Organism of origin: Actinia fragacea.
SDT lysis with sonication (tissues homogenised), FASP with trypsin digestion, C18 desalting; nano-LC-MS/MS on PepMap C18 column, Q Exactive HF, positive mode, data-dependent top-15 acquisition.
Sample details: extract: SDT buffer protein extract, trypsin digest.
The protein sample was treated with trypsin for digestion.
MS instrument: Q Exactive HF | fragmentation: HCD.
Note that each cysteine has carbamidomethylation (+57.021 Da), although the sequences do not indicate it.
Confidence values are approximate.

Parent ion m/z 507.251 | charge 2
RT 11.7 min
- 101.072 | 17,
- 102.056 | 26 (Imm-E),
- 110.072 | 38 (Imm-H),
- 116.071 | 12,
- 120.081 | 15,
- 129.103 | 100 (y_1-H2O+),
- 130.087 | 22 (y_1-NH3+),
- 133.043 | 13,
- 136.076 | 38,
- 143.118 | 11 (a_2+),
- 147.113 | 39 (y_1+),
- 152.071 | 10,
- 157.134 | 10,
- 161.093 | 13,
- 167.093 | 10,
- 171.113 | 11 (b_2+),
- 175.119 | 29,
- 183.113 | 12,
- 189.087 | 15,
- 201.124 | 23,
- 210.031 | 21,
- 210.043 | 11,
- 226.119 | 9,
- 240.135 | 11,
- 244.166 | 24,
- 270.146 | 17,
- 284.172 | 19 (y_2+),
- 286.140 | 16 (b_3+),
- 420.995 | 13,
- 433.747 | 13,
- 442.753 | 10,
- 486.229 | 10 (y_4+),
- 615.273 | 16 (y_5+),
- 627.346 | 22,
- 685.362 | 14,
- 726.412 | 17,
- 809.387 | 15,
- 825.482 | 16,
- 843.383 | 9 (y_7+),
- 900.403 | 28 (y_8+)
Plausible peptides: {"LGDLESDHK": "99%"}
Calculated mass: 1012.4825 Da; Matched intensity: 45%; Bond coverage: 7 of 8; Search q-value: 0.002; Protein: Major antigen-like (LOC116302483, A0A6P8IMP2); Neutral mass: 1012.487 Da; Peptide ends: one end was not made by the enzyme